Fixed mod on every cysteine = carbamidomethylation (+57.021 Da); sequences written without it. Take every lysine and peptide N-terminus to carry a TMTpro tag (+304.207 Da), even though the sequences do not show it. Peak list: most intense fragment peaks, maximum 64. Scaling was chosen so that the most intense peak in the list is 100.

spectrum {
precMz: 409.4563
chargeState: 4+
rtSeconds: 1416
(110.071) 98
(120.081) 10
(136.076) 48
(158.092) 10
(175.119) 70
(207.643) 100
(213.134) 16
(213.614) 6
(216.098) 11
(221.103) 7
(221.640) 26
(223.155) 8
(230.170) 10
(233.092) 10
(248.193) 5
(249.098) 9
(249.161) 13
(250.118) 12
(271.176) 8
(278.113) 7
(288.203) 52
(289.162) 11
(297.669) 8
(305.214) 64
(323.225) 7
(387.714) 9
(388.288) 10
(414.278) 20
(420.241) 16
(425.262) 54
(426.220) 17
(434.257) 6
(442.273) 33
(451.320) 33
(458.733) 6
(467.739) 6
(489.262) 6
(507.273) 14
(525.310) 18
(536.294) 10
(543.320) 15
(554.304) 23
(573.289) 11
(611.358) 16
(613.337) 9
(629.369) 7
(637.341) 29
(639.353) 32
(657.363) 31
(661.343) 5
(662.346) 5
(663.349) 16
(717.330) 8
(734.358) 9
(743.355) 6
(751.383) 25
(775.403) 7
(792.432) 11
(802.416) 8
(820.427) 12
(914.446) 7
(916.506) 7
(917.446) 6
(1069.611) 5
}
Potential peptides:
1. HTNYNM(+15.99)EHIR, probability 0.99
Mods: oxidation on M6; Monoisotopic mass: 1633.7956 Da; Explained intensity: 65%; Cleavages seen: 9 of 9; From protein: Alpha-actinin-1 (Actn1, Q7TPR4); Residues: 705-714; Neutral mass: 1633.796 Da; Order taken from the database: none
Ion assignments:
imm. H	110.07
imm. Y	136.08
y1-NH3	158.09
y1	175.12
y3²⁺	213.13
TN internal	216.10
b1²⁺	221.64
NY-CO internal	250.12
y2-NH3	271.18
NY internal	278.11
y2	288.20
cleaved tag	305.21
a1	414.28
y3	425.26
b1	442.27
b5-H2O²⁺	458.73
b5²⁺	467.74
b2-H2O	525.31
y4-H2O	536.29
b2	543.32
y4	554.30
a3	629.37
y5-CH4SO	637.34
b3-H2O	639.35
b3	657.36
y6-CH4SO	751.38
a4	792.43
b4-H2O	802.42
b4	820.43
y7-CH4SO	914.45
b5-NH3	917.45

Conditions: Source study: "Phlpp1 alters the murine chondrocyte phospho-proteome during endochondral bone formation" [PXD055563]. The sample material stems from Mus musculus. enzyme=trypsin. The measurements were made on Orbitrap Fusion Lumos.